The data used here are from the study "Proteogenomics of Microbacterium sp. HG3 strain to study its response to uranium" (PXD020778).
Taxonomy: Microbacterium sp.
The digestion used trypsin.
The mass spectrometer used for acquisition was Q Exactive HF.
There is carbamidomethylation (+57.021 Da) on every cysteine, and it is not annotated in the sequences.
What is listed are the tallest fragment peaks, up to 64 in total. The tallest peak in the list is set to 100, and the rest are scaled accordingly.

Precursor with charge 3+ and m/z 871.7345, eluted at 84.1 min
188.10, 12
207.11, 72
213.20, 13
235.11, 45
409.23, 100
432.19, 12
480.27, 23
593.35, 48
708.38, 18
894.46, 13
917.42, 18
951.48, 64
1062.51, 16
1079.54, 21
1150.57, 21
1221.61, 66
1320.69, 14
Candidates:
- YANTYYSDEWVAAQGWDLAPHR - 99%
Calculated mass: 2612.1721 Da
Explained intensity: 93%
Bonds covered: 11 of 21
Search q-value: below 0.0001
Fragment assignments: y(3) = 409.23, a(2) = 207.11, y(11) = 1221.61, y(8) = 951.48, y(5) = 593.35, b(2) = 235.11, y(4) = 480.27, y(10) = 1150.57, y(9) = 1079.54, y(6) = 708.38, y(9)-NH3 = 1062.51, y(12) = 1320.69, y(7) = 894.46, b(4)-H2O = 432.19